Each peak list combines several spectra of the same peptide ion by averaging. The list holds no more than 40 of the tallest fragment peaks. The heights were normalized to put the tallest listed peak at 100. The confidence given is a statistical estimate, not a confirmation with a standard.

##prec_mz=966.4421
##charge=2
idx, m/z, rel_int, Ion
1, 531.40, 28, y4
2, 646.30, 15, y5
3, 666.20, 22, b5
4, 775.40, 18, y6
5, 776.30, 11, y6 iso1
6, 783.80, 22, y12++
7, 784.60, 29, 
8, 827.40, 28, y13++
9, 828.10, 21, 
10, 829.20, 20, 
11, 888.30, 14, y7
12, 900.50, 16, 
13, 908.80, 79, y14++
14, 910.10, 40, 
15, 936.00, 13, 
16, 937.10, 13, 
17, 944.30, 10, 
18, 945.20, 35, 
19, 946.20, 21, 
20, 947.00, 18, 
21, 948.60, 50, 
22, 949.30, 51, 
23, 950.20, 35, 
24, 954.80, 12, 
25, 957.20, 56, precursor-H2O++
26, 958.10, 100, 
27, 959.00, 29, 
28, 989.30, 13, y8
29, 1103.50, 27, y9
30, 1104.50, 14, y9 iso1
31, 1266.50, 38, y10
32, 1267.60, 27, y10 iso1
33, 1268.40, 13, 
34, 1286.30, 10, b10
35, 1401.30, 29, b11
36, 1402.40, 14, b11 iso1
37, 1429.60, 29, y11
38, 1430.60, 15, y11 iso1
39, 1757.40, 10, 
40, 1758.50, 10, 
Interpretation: DYSHYYNTIEDLKDR (prob. 99%)
PTMs: none
Formula: C85H122N22O30
Intensity explained: 48%
Cleavages seen: 11 of 14
Organism: Rattus norvegicus
Residues the ladder does not order: L12-R15

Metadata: This one is from Rattus norvegicus. Frag. method: CID. Fragment m/z values are accurate only to about 0.5.